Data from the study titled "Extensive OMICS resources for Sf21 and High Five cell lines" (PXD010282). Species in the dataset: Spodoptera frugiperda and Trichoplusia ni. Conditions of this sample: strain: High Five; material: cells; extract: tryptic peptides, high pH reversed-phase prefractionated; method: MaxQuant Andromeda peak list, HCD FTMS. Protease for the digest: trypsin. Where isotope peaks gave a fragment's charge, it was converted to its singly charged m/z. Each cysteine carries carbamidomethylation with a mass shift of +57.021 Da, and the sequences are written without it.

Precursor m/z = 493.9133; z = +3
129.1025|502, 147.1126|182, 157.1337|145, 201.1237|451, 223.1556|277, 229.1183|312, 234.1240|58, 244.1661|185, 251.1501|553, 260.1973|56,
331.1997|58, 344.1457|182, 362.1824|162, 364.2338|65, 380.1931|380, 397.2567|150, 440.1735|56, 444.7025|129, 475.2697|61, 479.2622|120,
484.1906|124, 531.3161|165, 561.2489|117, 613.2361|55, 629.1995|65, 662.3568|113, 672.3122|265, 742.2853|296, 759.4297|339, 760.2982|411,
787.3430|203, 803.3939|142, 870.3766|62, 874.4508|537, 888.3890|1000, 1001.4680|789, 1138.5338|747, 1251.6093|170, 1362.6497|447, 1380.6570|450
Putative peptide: VELHITDCDHIK
ID confidence: almost certain
Other contenders: none close
Mods: only the fixed ones
Elemental formula: C63H102N18O21S
Mass error: -0.5 ppm
Explained intensity: 71%
Backbone bonds with an ion: 10 of 11
Species: Trichoplusia ni
Order not fixed by the main ion series: C8-D9
Assignments:
129.1025|502 = y1-H2O, 147.1126|182 = y1, 157.1337|145 = ?, 201.1237|451 = a2, 223.1556|277 = internal LH-CO, 229.1183|312 = b2, 234.1240|58 = ?, 244.1661|185 = ?, 251.1501|553 = internal LH, 260.1973|56 = y2,
331.1997|58 = ?, 344.1457|182 = ?, 362.1824|162 = internal ELH-H2O, 364.2338|65 = internal LHI, 380.1931|380 = internal ELH, 397.2567|150 = y3, 440.1735|56 = ?, 444.7025|129 = y7 2+, 475.2697|61 = ?, 479.2622|120 = b4,
484.1906|124 = ?, 531.3161|165 = ?, 561.2489|117 = ?, 613.2361|55 = ?, 629.1995|65 = ?, 662.3568|113 = ?, 672.3122|265 = y5, 742.2853|296 = ?, 759.4297|339 = ?, 760.2982|411 = ?,
787.3430|203 = y6, 803.3939|142 = ?, 870.3766|62 = y7-H2O, 874.4508|537 = ?, 888.3890|1000 = y7, 1001.4680|789 = y8, 1138.5338|747 = y9, 1251.6093|170 = y10, 1362.6497|447 = y11-H2O, 1380.6570|450 = y11